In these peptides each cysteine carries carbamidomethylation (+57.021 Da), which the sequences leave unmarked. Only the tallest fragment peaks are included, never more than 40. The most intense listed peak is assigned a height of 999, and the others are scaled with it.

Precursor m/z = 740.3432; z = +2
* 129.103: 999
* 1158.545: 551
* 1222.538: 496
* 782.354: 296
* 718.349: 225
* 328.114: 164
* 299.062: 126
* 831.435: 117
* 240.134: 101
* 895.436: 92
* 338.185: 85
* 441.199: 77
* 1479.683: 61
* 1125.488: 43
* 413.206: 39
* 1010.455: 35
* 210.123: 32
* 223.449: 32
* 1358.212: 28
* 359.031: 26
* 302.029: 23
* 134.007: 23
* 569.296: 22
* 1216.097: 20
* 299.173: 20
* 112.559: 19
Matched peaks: y2+ +YR 338.185 | y6+ 782.354 | y7+ +L 895.436 | y8+ +D 1010.455 | y9+ +D 1125.488 | y10+ +P 1222.538 | y6-CH4SO+ 718.349 | y7-CH4SO+ 831.435 | y10-CH4SO+ 1158.545 | b2-H2O+ 240.134 | precursor+ 1479.683 | int PDD 328.114 | int PDDL 441.199
Suggested sequence: [Acetyl]-SKPDDLPAM[Oxidation]EYR - 99%
PTMs: acetylation on the N-terminus and oxidation on M9
Molecular formula: C63H98N16O23S
Precursor mass error: +0.5 ppm
Share of listed intensity explained: 62%

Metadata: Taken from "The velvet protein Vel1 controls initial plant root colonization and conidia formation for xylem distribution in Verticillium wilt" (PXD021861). The sample was sourced from Verticillium dahliae JR2. Sample conditions: strain: JR2; material: mycelium; medium: potato dextrose medium; time: 72 h growth; extract: GFP-Trap affinity pull-down. Proteolysis was carried out with trypsin. For these measurements the instrument was Q Exactive HF. The software merged each recognised isotope cluster into one peak at charge 1.